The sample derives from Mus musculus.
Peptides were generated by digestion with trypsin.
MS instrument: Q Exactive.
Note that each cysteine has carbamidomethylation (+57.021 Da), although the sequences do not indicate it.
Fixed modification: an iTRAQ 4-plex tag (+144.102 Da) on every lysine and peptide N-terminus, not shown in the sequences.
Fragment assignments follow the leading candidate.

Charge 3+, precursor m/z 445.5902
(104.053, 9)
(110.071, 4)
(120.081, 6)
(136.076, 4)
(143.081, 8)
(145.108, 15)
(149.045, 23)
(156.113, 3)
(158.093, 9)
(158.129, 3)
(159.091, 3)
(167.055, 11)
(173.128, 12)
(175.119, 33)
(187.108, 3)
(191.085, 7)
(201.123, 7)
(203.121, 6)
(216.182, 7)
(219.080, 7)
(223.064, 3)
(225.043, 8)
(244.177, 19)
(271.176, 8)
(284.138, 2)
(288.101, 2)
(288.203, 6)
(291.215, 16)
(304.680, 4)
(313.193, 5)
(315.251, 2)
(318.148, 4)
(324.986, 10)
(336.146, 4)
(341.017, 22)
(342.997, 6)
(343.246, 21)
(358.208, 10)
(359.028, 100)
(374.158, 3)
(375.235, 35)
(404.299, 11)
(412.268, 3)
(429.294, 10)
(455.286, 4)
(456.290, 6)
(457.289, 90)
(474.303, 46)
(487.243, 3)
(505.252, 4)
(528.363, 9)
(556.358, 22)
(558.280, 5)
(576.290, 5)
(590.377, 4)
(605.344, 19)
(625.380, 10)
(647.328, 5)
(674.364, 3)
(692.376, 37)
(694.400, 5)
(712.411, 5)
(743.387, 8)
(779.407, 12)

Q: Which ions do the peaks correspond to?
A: y1 (175.119), y2 (288.203), y3 (375.235), y4 (474.303), y5 (605.344), y6 (692.376), y7 (779.407), b1 (244.177), b2 (343.246), b3 (457.289), b4 (556.358), y1-NH3 (158.093), y2-NH3 (271.176), y3-NH3 (358.208), y4-H2O (456.290), y6-H2O (674.364), b5-H2O (625.380), b6-H2O (712.411), a1 (216.182), a2 (315.251), a3 (429.294), a4 (528.363), int. SL-CO (173.128), int. VS (187.108), int. SM-CO (191.085), int. SL (201.123), int. SM (219.080), int. SMV (318.148), immonium M (104.053), cleaved tag (145.108)

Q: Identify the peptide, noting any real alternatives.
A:
- VVNVSSMVSLR - 99%

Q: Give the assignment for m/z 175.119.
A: Assignment for m/z 175.119: y1, i.e. the last residue (R), charge 1+.

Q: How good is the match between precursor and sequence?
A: Error -1.6 ppm vs. calculated m/z 445.5909.

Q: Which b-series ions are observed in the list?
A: b1, b2, b3 and b4.

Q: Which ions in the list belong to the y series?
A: y1, y2, y3, y4, y5, y6 and y7.